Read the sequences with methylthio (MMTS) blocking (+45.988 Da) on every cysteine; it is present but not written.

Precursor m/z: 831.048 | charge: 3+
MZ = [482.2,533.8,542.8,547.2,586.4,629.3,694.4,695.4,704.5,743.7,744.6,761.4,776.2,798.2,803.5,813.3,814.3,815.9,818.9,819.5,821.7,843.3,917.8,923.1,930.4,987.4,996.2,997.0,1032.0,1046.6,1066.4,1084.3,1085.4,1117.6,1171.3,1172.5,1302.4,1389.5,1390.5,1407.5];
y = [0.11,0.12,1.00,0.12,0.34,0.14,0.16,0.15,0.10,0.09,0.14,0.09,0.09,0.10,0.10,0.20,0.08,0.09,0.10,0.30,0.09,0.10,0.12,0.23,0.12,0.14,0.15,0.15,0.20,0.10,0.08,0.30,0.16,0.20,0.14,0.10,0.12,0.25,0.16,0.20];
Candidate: EQELFFFHELSPGSCFFQPR, confident
Intensity explained: 62%; Protein match: threonine--tRNA ligase (BEMITA_LOCUS7639, A0A9P0F3Z6); Protein positions: 340-359; Species: Bemisia tabaci; Precursor neutral mass: 2490.122 Da; Order taken from the database: E1-Q2, E3-L4, F6-L10, Q18-R20
Fragment matches:
m/z 482.2: b4-H2O
m/z 542.8: y9++
m/z 547.2: y4
m/z 586.4: y10++
m/z 629.3: b5-H2O
m/z 694.4: y5
m/z 704.5: b11++
m/z 776.2: b6-H2O or y13++
m/z 815.9: b14-H2O++
m/z 843.3: y6
m/z 923.1: y15++
m/z 930.4: y7
m/z 987.4: y8
m/z 996.2: y16++
m/z 1046.6: b17++
m/z 1066.4: y9-H2O
m/z 1084.3: y9
m/z 1085.4: y9 iso1
m/z 1117.6: y18++
m/z 1171.3: y10
m/z 1172.5: y10 iso1
m/z 1407.5: b11

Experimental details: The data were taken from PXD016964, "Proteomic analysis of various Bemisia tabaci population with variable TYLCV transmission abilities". Origin (species): Bemisia tabaci. Recorded for this sample: material: whole adult insects; medium: cotton seedlings. The protease here was trypsin. The instrument used was LTQ Orbitrap Velos. MS2 resolution: low (0.5 m/z tolerance).